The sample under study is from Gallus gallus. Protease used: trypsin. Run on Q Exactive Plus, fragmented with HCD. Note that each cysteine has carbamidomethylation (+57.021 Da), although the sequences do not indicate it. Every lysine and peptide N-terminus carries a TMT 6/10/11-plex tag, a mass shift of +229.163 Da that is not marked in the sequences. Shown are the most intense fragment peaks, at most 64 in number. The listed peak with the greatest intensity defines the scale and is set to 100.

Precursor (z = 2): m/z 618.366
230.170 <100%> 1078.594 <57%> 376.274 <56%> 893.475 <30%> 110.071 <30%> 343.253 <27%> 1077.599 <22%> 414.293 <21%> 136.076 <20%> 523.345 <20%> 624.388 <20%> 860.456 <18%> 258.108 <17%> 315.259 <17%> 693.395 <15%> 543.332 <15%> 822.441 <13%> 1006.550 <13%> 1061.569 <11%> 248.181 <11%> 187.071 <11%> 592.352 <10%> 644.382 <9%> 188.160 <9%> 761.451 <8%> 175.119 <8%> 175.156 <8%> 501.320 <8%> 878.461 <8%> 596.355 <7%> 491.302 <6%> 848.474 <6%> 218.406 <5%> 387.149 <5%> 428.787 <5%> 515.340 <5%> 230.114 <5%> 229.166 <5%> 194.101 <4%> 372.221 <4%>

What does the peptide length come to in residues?
7 residues.

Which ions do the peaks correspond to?
376.274  y1 +K
491.302  y2 +D
592.352  y3 +T
693.395  y4 +T
822.441  y5 +E
893.475  y6 +A
343.253  b1 +L
414.293  b2 +A
543.332  b3 +E
644.382  b4 +T
860.456  b6 +TD
315.259  a1
515.340  a3
230.170  cleaved tag

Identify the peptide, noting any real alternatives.
* LAETTDK | confident

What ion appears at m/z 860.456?
m/z 860.456 is due to b6, that is, the first 6 residues (LAETTD), charge 1+.